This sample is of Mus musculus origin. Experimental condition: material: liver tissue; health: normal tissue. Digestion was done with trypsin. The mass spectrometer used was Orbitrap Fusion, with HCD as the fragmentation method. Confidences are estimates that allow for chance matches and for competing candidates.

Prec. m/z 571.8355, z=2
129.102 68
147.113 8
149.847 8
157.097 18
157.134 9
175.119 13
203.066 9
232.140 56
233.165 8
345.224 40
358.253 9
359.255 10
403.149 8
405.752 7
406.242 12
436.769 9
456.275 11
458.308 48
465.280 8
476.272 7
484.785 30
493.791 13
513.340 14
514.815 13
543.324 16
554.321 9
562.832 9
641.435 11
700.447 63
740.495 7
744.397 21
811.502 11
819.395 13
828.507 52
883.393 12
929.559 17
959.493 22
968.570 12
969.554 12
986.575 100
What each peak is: y_1 at 175.119; y_2 at 232.140; y_3 at 345.224; y_4 at 458.308; y_5 at 700.447; y_6 at 828.507; y_7 at 929.559; y_7 2+ at 465.280; y_8 at 986.575; y_8 2+ at 493.791; y_9 2+ at 543.324; b_2 at 157.097; b_8 2+ at 456.275; b_9 2+ at 484.785; y_6-NH3 2+ at 406.242; y_8-NH3 at 969.554; b_9-NH3 2+ at 476.272; a_2 at 129.102; precursor-H2O 2+ at 562.832
Proposed peptide: GVGTQK[GG]IIGR (confidence 99%)
Mods: a diglycine remnant of ubiquitin on K6 | Monoisotopic mass: 1141.6568 Da | Error: -0.3 ppm | Explained intensity: 72% | Cleavages seen: 9 of 9 | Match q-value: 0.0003 | Protein match: Protein DDI1 homolog 2 (Ddi2, A2ADY9) | Protein's organism: Mus musculus | Precursor neutral mass: 1141.656 Da | Order not fixed by the main ion series: none